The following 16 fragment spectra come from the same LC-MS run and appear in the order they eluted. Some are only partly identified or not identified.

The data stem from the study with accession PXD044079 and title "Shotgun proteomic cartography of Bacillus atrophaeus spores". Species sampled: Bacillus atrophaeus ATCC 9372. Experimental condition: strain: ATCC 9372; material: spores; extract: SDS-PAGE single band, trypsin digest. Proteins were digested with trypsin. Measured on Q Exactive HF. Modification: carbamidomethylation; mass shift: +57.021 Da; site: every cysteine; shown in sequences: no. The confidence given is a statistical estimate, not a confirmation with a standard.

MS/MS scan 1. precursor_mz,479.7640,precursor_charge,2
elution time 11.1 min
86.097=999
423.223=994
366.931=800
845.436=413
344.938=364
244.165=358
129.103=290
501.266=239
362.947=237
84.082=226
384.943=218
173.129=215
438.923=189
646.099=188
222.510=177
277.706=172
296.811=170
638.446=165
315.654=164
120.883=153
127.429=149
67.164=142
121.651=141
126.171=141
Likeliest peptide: ISEKGEAPK
Confidence: 90%
Precursor error: +0.4 ppm; Backbone bonds with an ion: 3 of 8; Organism: Bacillus atrophaeus; Stretches of unproven order: S2-K4, G5-A7, P8-K9
Assignments:
imm K-NH3: 84.08
imm L/I: 86.10
y1-H2O: 129.10
a2: 173.13
y2: 244.17
y8²⁺: 423.22
y5: 501.27
y8: 845.44

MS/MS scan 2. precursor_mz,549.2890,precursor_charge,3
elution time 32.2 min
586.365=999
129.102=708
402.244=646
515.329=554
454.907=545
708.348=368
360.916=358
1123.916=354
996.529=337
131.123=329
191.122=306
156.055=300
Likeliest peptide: GRKTEEETEAIINR
Confidence: 60%
Assignments:
y3: 402.24
y4: 515.33
y5: 586.37
y12-NH3²⁺: 708.35

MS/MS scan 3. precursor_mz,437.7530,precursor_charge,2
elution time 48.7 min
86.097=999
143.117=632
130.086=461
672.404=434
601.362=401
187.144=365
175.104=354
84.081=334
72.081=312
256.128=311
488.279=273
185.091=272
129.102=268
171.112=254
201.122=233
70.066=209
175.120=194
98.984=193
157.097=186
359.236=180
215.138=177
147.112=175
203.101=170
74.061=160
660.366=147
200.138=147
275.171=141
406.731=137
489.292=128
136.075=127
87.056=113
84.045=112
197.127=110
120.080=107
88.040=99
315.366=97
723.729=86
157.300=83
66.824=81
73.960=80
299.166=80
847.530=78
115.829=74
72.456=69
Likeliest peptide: TTALEIAR
Confidence: 99%
Precursor error: -0.6 ppm; Backbone bonds with an ion: 5 of 7; Organism: Bacillus atrophaeus; Stretches of unproven order: I6-A7
Assignments:
a1: 74.06
imm E-H2O: 84.05
imm L/I: 86.10
a2: 175.10
y1: 175.12
b2-H2O: 185.09
b2: 203.10
b3-H2O: 256.13
y3: 359.24
y4: 488.28
y5: 601.36
y6: 672.40

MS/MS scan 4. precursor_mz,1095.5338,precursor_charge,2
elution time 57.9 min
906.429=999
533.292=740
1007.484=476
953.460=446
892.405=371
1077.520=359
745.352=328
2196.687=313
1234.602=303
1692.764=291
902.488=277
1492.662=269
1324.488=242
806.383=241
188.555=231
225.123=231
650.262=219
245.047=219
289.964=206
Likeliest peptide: IQQKAEEENITPQEYVDR
Confidence: 90%
Precursor error: -3.2 ppm; Backbone bonds with an ion: 4 of 17; Organism: Bacillus atrophaeus; Stretches of unproven order: I1-K4, A5-E8, N9-I10, P12-R18
Assignments:
b2-NH3: 225.12
y7: 906.43
y8: 1007.48
y10: 1234.60
y14: 1692.76

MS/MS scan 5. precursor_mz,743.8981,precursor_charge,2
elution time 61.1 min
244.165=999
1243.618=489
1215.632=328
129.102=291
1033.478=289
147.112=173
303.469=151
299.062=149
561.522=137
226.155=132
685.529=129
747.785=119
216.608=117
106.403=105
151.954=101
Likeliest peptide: LREEYENVPIPK
Confidence: 90%
Precursor error: -0.7 ppm; Backbone bonds with an ion: 3 of 11; Organism: Bacillus atrophaeus; Stretches of unproven order: L1-V8, P9-I10
Assignments:
y1-H2O: 129.10
y1: 147.11
y2-H2O: 226.16
y2: 244.17
b8: 1033.48
a10: 1215.63
b10: 1243.62

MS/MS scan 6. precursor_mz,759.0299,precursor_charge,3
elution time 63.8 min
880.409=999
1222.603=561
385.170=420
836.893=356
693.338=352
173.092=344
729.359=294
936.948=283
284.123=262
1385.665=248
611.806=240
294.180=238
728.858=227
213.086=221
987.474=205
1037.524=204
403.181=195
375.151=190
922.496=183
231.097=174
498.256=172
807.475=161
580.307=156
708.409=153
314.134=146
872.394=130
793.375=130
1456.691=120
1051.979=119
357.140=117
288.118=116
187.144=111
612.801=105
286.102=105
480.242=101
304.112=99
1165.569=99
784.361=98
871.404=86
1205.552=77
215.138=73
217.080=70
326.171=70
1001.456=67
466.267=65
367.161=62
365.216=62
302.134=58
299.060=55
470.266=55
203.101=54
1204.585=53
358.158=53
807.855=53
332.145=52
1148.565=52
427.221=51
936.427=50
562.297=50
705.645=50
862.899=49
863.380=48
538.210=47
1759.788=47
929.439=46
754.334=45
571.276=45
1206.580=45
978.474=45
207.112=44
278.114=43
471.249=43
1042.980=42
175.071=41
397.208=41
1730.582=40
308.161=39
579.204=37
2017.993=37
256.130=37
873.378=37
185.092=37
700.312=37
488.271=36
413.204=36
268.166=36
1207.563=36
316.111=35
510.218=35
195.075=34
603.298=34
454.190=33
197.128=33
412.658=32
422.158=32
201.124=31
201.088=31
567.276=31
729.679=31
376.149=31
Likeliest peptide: ATETISSEAYGQDDVKNTAFK
Confidence: 99%
Precursor error: +1.2 ppm; Backbone bonds with an ion: 18 of 20; Organism: Bacillus atrophaeus; Stretches of unproven order: A1-T2, F20-K21
Assignments:
b2: 173.09
internal SS: 175.07
internal TI-CO: 187.14
internal TI-H2O: 197.13
internal EA: 201.09
internal IS: 201.12
internal TE-CO: 203.10
internal TE-H2O: 213.09
internal TI: 215.14
internal SE: 217.08
internal TE: 231.10
b3-H2O: 284.12
internal SSE-H2O: 286.10
internal SEA: 288.12
y2: 294.18
b3: 302.13
internal SSE: 304.11
internal TET-H2O: 314.13
internal TET: 332.15
y3: 365.22
internal SSEA: 375.15
b4-H2O: 385.17
b4: 403.18
y4: 466.27
b5-H2O: 498.26
y5-H2O: 562.30
y5: 580.31
b6: 603.30
y11²⁺: 611.81
y12²⁺: 693.34
y6: 708.41
y13²⁺: 728.86
y13²⁺ isotope: 729.36
y14²⁺: 793.38
y7: 807.48
y15²⁺: 836.89
y16-H2O²⁺: 871.40
b9-H2O: 872.39
y16²⁺: 880.41
y8: 922.50
y17²⁺: 936.95
y18-H2O²⁺: 978.47
y18²⁺: 987.47
y9: 1037.52
y19-H2O²⁺: 1042.98
y10-NH3: 1148.57
y10: 1165.57
y11-H2O: 1204.59
y11: 1222.60
y12: 1385.67
y13: 1456.69

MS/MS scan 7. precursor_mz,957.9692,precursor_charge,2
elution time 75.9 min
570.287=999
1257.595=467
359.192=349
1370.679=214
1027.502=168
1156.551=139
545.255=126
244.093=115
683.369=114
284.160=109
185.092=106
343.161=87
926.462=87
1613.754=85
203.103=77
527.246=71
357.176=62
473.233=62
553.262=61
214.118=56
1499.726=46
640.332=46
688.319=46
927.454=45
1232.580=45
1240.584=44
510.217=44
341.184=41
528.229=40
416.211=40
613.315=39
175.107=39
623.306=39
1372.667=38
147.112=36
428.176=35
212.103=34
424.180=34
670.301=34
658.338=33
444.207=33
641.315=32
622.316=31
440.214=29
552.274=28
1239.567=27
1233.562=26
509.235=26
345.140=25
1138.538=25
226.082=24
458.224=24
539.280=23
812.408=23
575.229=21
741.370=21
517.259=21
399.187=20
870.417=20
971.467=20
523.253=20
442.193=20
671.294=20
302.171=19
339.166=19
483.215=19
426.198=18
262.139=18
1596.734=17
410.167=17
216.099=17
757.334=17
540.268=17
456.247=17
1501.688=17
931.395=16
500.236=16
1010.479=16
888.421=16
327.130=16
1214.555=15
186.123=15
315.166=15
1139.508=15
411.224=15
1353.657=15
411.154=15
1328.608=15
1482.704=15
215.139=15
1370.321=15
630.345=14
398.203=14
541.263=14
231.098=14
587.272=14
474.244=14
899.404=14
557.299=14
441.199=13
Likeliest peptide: TTVNEITETNEIPNPDK
Confidence: 99%
Precursor error: +1.1 ppm; Backbone bonds with an ion: 15 of 16; Organism: Bacillus atrophaeus; Stretches of unproven order: none
Assignments:
y1: 147.11
a2: 175.11
b2-H2O: 185.09
internal VN-CO: 186.12
b2: 203.10
internal PN: 212.10
internal VN: 214.12
internal IT: 215.14
internal TN: 216.10
internal NE-H2O: 226.08
internal TE: 231.10
internal NE: 244.09
y2: 262.14
b3-H2O: 284.16
b3: 302.17
internal TVN: 315.17
internal NPD: 327.13
internal NEI-H2O: 339.17
y3-H2O: 341.18
internal VNE: 343.16
internal ETN: 345.14
internal NEI: 357.18
y3: 359.19
b4-H2O: 398.20
b4-NH3: 399.19
b4: 416.21
internal PNPD: 424.18
internal TVNE: 444.21
internal VNEI: 456.25
internal NEIT: 458.22
y4: 473.23
a5: 517.26
b5-H2O: 527.25
b5-NH3: 528.23
b5: 545.26
y5-H2O: 552.27
y5-NH3: 553.26
y5: 570.29
a6: 630.35
b6-H2O: 640.33
b6-NH3: 641.32
b6: 658.34
y6: 683.37
b7-H2O: 741.37
y7: 812.41
b8-H2O: 870.42
b8: 888.42
y8: 926.46
b9-H2O: 971.47
y9-NH3: 1010.48
y9: 1027.50
y10-H2O: 1138.54
y10-NH3: 1139.51
y10: 1156.55
b11-H2O: 1214.56
b11: 1232.58
y11-H2O: 1239.57
y11-NH3: 1240.58
y11: 1257.60
b12-NH3: 1328.61
y12-NH3: 1353.66
y12: 1370.68
y13-NH3: 1482.70
y13: 1499.73
y14-NH3: 1596.73
y14: 1613.75

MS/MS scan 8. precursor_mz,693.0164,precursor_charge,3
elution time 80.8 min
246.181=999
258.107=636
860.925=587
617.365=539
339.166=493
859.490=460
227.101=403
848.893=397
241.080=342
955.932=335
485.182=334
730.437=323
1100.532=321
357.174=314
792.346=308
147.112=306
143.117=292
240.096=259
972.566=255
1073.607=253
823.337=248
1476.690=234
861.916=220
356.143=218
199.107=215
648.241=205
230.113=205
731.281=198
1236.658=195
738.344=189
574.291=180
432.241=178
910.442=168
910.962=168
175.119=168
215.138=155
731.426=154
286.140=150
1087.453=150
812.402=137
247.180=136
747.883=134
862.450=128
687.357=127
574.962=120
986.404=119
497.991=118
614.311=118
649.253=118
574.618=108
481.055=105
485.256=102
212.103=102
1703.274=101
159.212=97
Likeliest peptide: QEVPEEEYTIELGKADVK
Confidence: 99%
Precursor error: +0.5 ppm; Backbone bonds with an ion: 13 of 17; Organism: Bacillus atrophaeus; Stretches of unproven order: Q1-E2, G13-K14, A15-D16
Assignments:
y1: 147.11
internal PE-CO: 199.11
internal TI: 215.14
internal PE: 227.10
a2: 230.11
b2-H2O: 240.10
b2-NH3: 241.08
y2: 246.18
b2: 258.11
internal ADV: 286.14
b3-H2O: 339.17
internal PEE: 356.14
b3: 357.17
y4: 432.24
internal PEEE: 485.18
y15³⁺: 574.29
y6: 617.37
y7: 730.44
y13²⁺: 747.88
y14²⁺: 812.40
b7-H2O: 823.34
y8: 859.49
y15²⁺: 860.93
y9: 972.57
b8-H2O: 986.40
y10: 1073.61
b9-H2O: 1087.45
y11: 1236.66

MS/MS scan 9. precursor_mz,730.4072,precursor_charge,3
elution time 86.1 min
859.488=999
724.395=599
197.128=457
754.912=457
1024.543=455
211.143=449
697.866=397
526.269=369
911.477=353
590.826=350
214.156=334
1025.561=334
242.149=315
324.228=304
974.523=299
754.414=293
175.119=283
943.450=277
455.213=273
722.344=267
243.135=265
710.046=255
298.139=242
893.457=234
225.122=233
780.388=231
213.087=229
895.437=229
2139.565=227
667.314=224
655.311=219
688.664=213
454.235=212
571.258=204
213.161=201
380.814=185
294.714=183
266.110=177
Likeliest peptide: QLETPLIVDGVIQKEHVDR
Confidence: 90%
Precursor error: +6.7 ppm; Backbone bonds with an ion: 10 of 18; Organism: Bacillus atrophaeus; Stretches of unproven order: Q1-L2, E3-T4, P5-L6, V8-D9, G10-V11, Q13-K14, H16-D18
Assignments:
y1: 175.12
internal PL: 211.14
internal IV: 213.16
a2: 214.16
b2-NH3: 225.12
b2: 242.15
internal LE: 243.14
internal PLI: 324.23
b4-H2O: 454.24
b4-NH3: 455.21
y4: 526.27
y10²⁺: 590.83
y5: 655.31
y12²⁺: 697.87
parent-H2O³⁺: 724.40
y13²⁺: 754.41
y13²⁺ isotope: 754.91
y15²⁺: 859.49
y7-H2O: 893.46
y7: 911.48
y17²⁺: 974.52
y8: 1024.54

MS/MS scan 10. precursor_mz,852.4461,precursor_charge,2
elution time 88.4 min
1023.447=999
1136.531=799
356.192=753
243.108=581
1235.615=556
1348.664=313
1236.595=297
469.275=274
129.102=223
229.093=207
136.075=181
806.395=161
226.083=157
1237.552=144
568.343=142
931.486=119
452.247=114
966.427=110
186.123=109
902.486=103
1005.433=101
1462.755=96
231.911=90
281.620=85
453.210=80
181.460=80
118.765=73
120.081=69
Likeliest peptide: NQLLVLGCSTSEVAGR
Confidence: 90%
Precursor error: +6.1 ppm; Backbone bonds with an ion: 7 of 15; Organism: Bacillus atrophaeus; Stretches of unproven order: N1-Q2, S9-R16
Assignments:
b2-NH3: 226.08
b2: 243.11
b3: 356.19
b4-NH3: 452.25
b4: 469.28
b5: 568.34
y8: 806.40
y9: 966.43
y10-H2O: 1005.43
y10: 1023.45
y11: 1136.53

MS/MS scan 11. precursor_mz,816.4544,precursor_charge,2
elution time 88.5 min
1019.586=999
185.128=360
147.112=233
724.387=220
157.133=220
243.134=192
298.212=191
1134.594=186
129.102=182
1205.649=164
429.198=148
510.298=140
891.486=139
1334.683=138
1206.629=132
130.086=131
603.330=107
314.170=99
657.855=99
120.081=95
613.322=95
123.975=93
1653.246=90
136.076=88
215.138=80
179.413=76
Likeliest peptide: ALLEADPEYRLTLK
Confidence: 90%
Precursor error: +0.8 ppm; Backbone bonds with an ion: 6 of 13; Organism: Bacillus atrophaeus; Stretches of unproven order: A1-L2, P7-L13
Assignments:
y1-H2O: 129.10
y1-NH3: 130.09
imm Y: 136.08
y1: 147.11
a2: 157.13
b2: 185.13
internal LT: 215.14
internal LE: 243.13
b3: 298.21
internal LEA: 314.17
internal LEAD: 429.20
y8²⁺: 510.30
y10²⁺: 603.33
b6: 613.32
y12²⁺: 724.39
y8: 1019.59
y9: 1134.59
y10: 1205.65
y11: 1334.68

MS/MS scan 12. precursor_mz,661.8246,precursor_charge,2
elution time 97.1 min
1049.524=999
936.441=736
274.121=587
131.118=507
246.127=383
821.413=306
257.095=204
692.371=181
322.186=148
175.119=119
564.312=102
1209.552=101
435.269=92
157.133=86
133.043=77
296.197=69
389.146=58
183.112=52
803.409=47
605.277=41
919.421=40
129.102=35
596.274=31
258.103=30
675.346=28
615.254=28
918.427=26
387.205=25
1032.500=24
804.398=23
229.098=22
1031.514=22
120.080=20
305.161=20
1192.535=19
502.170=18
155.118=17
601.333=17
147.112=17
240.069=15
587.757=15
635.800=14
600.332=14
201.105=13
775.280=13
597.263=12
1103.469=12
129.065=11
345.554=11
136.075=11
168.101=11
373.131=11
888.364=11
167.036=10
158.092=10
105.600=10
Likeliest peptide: LCLDEQEIFR
Confidence: 99%
Precursor error: +0.8 ppm; Backbone bonds with an ion: 9 of 9; Organism: Bacillus atrophaeus; Stretches of unproven order: none
Assignments:
imm F: 120.08
imm C(cam): 133.04
y1-NH3: 158.09
y1: 175.12
a2: 246.13
b2: 274.12
y2-NH3: 305.16
y2: 322.19
b3: 387.21
internal CLD: 389.15
y3: 435.27
y4: 564.31
y9-H2O²⁺: 596.27
y9²⁺: 605.28
y5-NH3: 675.35
y5: 692.37
y6-H2O: 803.41
y6: 821.41
y7-H2O: 918.43
y7-NH3: 919.42
y7: 936.44
y8-H2O: 1031.51
y8-NH3: 1032.50
y8: 1049.52
y9-NH3: 1192.54
y9: 1209.55

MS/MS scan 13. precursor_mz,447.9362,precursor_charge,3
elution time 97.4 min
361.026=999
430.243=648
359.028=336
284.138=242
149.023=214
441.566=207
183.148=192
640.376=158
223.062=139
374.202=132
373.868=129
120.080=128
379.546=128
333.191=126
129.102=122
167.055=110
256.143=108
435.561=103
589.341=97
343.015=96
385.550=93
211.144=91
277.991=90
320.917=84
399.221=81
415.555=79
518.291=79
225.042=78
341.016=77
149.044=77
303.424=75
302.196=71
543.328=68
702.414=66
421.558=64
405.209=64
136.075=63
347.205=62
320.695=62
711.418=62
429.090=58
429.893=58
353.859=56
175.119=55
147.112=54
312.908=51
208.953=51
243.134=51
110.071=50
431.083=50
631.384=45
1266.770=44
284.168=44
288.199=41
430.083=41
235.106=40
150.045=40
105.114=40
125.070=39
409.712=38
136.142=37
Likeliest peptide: FKELIAPLPWK
Confidence: 99%
Precursor error: +0.8 ppm; Backbone bonds with an ion: 8 of 10; Organism: Bacillus atrophaeus; Stretches of unproven order: F1-E3
Assignments:
imm F: 120.08
y1-H2O: 129.10
y1: 147.11
y5²⁺: 320.70
y2: 333.19
b3: 405.21
y3: 430.24
b4: 518.29
y4: 543.33
b10-H2O²⁺: 589.34
b5: 631.38
y5: 640.38
b6: 702.41
y6: 711.42

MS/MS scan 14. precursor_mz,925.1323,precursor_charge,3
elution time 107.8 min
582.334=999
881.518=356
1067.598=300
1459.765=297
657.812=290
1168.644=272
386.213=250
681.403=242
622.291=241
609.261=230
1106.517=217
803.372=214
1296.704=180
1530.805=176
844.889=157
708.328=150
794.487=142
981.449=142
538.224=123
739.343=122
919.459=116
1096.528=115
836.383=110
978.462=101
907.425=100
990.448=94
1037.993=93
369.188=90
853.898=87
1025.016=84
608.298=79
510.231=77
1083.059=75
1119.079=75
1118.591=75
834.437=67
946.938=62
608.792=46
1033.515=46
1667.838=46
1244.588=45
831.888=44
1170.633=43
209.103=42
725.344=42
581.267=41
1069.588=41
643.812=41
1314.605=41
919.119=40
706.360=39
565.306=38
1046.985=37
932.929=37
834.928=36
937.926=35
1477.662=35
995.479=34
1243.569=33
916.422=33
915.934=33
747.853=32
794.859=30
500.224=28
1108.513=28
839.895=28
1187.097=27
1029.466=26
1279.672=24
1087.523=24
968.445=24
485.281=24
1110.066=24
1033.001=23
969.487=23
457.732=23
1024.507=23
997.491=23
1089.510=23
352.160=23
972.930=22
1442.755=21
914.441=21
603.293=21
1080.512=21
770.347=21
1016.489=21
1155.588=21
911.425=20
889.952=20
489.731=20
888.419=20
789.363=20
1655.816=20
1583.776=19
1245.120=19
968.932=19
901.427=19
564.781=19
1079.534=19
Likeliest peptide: ADVDHAVQAAQHAYQTWSLVPVPNR
Confidence: 99%
Precursor error: +0.7 ppm; Backbone bonds with an ion: 19 of 24; Organism: Bacillus atrophaeus; Stretches of unproven order: A1-D4, P23-R25
Assignments:
internal HA: 209.10
internal VDH: 352.16
y3-NH3: 369.19
y3: 386.21
y4: 485.28
b10²⁺: 489.73
internal QHAY: 500.22
a5: 510.23
b5: 538.22
y5-NH3: 565.31
a6: 581.27
y5: 582.33
b6: 609.26
b12²⁺: 622.29
b13²⁺: 657.81
y6: 681.40
b7: 708.33
b14²⁺: 739.34
y7: 794.49
b15-NH3²⁺: 794.86
b15²⁺: 803.37
y14²⁺: 834.44
b8: 836.38
b16-H2O²⁺: 844.89
b16²⁺: 853.90
y8: 881.52
y15-NH3²⁺: 889.95
b9: 907.43
parent-H2O³⁺: 919.12
parent-NH3³⁺: 919.46
b17-H2O²⁺: 937.93
b17²⁺: 946.94
b10: 978.46
b18-H2O²⁺: 981.45
b18²⁺: 990.45
y18-NH3²⁺: 1025.02
b19-H2O²⁺: 1037.99
b19²⁺: 1046.99
y9: 1067.60
y19²⁺: 1083.06
b20-H2O²⁺: 1087.52
b20²⁺: 1096.53
b11: 1106.52
y20-NH3²⁺: 1110.07
y20²⁺: 1118.59
y10: 1168.64
y21²⁺: 1187.10
b12: 1243.57
y11-NH3: 1279.67
y11: 1296.70
b13: 1314.61
y12-NH3: 1442.76
y12: 1459.77
b14: 1477.66
y13: 1530.81

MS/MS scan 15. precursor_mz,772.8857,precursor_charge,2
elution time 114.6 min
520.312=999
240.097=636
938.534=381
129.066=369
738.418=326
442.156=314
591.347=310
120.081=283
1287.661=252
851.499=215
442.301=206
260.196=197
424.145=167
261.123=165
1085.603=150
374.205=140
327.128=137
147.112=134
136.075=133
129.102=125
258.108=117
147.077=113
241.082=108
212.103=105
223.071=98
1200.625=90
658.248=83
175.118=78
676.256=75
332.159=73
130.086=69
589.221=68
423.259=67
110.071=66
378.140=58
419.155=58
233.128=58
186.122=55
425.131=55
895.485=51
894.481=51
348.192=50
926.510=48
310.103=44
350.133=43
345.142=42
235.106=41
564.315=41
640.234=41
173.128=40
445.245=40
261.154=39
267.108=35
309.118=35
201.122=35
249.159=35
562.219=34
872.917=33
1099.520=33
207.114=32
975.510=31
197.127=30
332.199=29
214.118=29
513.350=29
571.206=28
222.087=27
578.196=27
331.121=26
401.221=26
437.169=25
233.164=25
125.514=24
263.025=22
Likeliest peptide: EQSDFSLFAPYLK
Confidence: 99%
Precursor error: +0.6 ppm; Backbone bonds with an ion: 11 of 12; Organism: Bacillus atrophaeus; Stretches of unproven order: E1-Q2
Assignments:
imm F: 120.08
y1-H2O: 129.10
y1-NH3: 130.09
imm Y: 136.08
y1: 147.11
internal SL-CO: 173.13
internal SL: 201.12
internal FS-CO: 207.11
internal PY-CO: 233.13
internal FS: 235.11
b2-H2O: 240.10
b2-NH3: 241.08
b2: 258.11
y2: 260.20
internal PY: 261.12
b3-H2O: 327.13
internal QSD: 331.12
internal APY: 332.16
internal LFA: 332.20
b3: 345.14
internal FSL: 348.19
internal SDF: 350.13
internal PYL: 374.21
y3: 423.26
internal SDFS: 437.17
b4-H2O: 442.16
internal APYL: 445.25
y4: 520.31
b5-H2O: 589.22
y5: 591.35
b6-H2O: 676.26
y6: 738.42
y7: 851.50
y8: 938.53
y9: 1085.60
y10: 1200.63
y11: 1287.66

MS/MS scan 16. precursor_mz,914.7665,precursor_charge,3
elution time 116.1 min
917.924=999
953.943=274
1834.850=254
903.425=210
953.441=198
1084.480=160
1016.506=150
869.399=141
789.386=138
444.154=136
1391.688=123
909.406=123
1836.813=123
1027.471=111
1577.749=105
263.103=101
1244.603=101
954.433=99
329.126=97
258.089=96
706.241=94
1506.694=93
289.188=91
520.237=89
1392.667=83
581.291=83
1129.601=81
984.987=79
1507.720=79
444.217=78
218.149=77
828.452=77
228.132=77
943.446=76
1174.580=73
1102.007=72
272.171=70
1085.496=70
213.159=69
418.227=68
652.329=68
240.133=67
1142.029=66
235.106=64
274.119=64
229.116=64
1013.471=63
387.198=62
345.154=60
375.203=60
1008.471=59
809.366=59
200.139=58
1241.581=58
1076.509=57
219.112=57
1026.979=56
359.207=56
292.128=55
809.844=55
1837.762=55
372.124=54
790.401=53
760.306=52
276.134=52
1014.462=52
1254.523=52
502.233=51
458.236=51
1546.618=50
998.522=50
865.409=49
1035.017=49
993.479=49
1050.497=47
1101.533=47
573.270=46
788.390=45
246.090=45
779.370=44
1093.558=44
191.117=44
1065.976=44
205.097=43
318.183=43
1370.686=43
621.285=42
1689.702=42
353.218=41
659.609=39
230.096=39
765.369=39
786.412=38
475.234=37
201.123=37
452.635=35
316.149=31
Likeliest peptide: VAFGSIDFAPCADFDLLNHAYEAAK
Confidence: 99%
Precursor error: -0.7 ppm; Backbone bonds with an ion: 20 of 24; Organism: Bacillus atrophaeus; Stretches of unproven order: V1-F3, S5-I6, A24-K25
Assignments:
internal AF-CO: 191.12
y2-H2O: 200.14
y2-NH3: 201.12
internal FG: 205.10
y2: 218.15
internal AF: 219.11
internal LN: 228.13
internal ID: 229.12
internal PC-CO: 230.10
internal AY: 235.11
internal PC: 258.09
internal DF: 263.10
internal FGS-H2O: 274.12
internal AFG: 276.13
y3: 289.19
internal FGS: 292.13
internal SID: 316.15
b3: 318.18
internal APC: 329.13
b4: 375.20
y4: 418.23
internal PCAD: 444.15
b5-H2O: 444.22
y5: 581.29
y6: 652.33
y7: 789.39
y15²⁺: 869.40
y8: 903.43
y16-NH3²⁺: 909.41
y16²⁺: 917.92
y17²⁺: 953.44
y17²⁺ isotope: 953.94
y9-H2O: 998.52
y9: 1016.51
y18²⁺: 1026.98
y19²⁺: 1084.48
y10: 1129.60
y11: 1244.60
y12: 1391.69
y13: 1506.69
y14: 1577.75
y16: 1834.85